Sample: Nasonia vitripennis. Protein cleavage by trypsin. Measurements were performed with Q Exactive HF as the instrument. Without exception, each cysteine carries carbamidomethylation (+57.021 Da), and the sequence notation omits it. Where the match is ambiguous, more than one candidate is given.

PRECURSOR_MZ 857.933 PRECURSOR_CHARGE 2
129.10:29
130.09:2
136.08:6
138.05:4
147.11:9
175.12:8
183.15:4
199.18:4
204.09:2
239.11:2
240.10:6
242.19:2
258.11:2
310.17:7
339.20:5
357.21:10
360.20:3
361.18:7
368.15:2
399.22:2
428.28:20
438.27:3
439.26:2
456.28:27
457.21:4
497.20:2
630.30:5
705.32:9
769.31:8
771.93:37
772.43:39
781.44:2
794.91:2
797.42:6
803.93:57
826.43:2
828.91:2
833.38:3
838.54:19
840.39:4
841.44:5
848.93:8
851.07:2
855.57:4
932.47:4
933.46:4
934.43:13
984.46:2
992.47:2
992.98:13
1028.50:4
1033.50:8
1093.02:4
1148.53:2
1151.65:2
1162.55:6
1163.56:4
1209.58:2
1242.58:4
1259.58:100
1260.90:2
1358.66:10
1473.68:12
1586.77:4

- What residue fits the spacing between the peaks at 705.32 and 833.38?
  The spacing of 128.06 matches glutamine (Q), whose residue mass is 128.06.

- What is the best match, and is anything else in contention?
  KLDVPEVTQSEEGQR (confidence 99%)

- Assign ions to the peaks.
  y11 (1259.58); b4 (456.28); a4 (428.28); y8 (934.43); y13 (1473.68); b3 (357.21); y12 (1358.66); y6 (705.32); y9 (1033.50); y1 (175.12); parent-H2O++ (848.93); y10 (1162.55); y11++ (630.30); b3-H2O (339.20); y14 (1586.77); y11-NH3 (1242.58); y7 (833.38); b4-H2O (438.27); y3 (360.20); b11-NH3 (1209.58); b2 (242.19); b4-NH3 (439.26); b7 (781.44)

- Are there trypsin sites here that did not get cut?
  Yes: after K1 (1 in all).

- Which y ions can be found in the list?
  y1, y3, y6, y7, y8, y9, y10, y11, y12, y13 and y14.